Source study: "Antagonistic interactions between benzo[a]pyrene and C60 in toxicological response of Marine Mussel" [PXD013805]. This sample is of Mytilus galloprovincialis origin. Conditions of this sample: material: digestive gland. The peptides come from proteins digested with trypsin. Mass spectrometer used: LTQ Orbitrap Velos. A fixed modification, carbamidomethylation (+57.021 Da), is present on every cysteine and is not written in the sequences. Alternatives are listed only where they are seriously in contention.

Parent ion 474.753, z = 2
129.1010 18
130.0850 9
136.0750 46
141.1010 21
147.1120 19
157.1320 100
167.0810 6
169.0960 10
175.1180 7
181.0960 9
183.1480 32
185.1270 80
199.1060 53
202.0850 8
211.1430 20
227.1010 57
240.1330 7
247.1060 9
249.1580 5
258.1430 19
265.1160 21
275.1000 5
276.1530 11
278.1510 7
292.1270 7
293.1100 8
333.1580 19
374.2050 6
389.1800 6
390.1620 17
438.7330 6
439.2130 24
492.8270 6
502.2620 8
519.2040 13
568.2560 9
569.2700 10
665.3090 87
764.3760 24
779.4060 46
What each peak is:
147.1120: y1+
276.1530: y2+
439.2130: y3+
568.2560: y4+
665.3090: y5+
333.1580: y5++
764.3760: y6+
185.1270: b2+
129.1010: y1-H2O+
130.0850: y1-NH3+
258.1430: y2-H2O+
157.1320: a2+
199.1060: internal-PE-CO
227.1010: internal-PE
265.1160: internal-EY-CO
275.1000: internal-EY-H2O
293.1100: internal-EY
390.1620: internal-PEY
519.2040: internal-PEYE
136.0750: immonium Y
Peptide: ALVPEYEK (prob. 0.99)
Modifications: none; Explained intensity: 73%; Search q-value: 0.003; Stretches of unproven order: A1-L2